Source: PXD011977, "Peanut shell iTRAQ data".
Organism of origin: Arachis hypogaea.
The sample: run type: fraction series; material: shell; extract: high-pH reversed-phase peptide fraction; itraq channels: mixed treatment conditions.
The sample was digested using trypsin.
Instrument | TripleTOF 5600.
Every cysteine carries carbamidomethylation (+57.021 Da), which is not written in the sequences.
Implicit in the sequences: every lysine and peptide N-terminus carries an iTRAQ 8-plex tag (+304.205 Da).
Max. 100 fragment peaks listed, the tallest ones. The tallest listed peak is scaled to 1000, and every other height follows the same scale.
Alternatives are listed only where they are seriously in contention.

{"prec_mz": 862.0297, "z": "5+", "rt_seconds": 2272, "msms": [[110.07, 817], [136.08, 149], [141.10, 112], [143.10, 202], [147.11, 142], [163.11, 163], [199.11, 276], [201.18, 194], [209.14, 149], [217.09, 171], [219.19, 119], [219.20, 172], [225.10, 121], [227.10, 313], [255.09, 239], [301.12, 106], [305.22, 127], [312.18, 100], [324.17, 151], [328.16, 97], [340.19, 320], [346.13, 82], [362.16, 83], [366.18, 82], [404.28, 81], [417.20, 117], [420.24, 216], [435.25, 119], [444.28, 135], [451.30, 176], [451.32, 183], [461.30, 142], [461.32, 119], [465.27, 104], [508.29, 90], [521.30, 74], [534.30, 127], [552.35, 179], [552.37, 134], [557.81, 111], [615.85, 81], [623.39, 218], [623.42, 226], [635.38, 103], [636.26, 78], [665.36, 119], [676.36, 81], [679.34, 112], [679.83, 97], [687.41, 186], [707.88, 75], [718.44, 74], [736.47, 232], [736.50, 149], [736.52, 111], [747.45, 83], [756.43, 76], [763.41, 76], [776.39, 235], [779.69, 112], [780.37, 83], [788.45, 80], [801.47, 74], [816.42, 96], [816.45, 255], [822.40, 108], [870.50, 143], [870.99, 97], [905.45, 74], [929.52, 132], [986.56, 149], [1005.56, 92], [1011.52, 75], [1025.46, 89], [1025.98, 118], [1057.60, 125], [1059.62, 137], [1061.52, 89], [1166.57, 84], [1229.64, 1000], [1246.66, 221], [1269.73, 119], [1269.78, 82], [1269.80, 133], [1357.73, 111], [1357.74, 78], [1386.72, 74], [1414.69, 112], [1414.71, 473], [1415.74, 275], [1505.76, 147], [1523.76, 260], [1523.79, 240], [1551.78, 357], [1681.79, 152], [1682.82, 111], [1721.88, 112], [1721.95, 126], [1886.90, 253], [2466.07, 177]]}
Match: RPEEIGAGDQGHMFGYATDETPELMPLSHVLATK (prob. 0.99)
Modified residues: only the fixed ones
Calculated monoisotopic mass: 4305.1660 Da
Precursor mass error: -12.5 ppm
Intensity explained: 33%
Protein: S-adenosylmethionine synthase (Ahy_A01g000520, A0A445EKE3)
Species: Arachis hypogaea
Neutral mass: 4305.112 Da
Stretches of unproven order: P2-E3, F14-G15, Y16-D19, E20-T21, P22-M25, P26-V30
Fragment annotation: 451.32 = y1, 552.37 = y2, 623.39 = y3, 736.50 = y4, 1269.78 = y9, 870.50 = y13^2+, 461.32 = b1, 687.41 = b3, 816.45 = b4, 465.27 = b5^2+, 986.56 = b6, 1057.60 = b7, 557.81 = b8^2+, 1229.64 = b9, 679.34 = b10^2+, 1414.71 = b11, 1551.78 = b12, 776.39 = b12^2+, 1682.82 = b13, 1886.90 = b15, 779.69 = b19^3+, 788.45 = a4, 1523.79 = a12, 340.19 = internal PEL